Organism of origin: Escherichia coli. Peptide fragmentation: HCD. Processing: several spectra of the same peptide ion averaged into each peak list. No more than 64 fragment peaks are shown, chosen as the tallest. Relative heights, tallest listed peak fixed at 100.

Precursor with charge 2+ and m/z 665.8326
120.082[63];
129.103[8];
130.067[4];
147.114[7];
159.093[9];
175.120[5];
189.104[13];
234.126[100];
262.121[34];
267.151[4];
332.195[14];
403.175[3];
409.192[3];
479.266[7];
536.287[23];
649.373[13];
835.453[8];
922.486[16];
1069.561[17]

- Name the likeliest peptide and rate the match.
  [Carbamidomethyl]-GFFSWLGFGQK
Assignment confidence: very high

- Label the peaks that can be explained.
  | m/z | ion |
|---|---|
| 147.11 | y1 |
| 332.20 | y3 |
| 479.27 | y4 |
| 536.29 | y5 |
| 649.37 | y6 |
| 835.45 | y7 |
| 922.49 | y8 |
| 1069.56 | y9 |
| 262.12 | b2 |
| 409.19 | b3 |
| 129.10 | y1-H2O |
| 234.13 | a2 |
| 120.08 | immonium F |
| 159.09 | immonium W |

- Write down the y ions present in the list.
  y1, y3, y4, y5, y6, y7, y8 and y9.

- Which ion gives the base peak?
  m/z 234.126 represents a2, namely the first 2 residues (GF), charge 1+, minus CO.

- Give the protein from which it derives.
  Signal recognition particle receptor FtsY (ftsY, P10121), residues 8 to 18.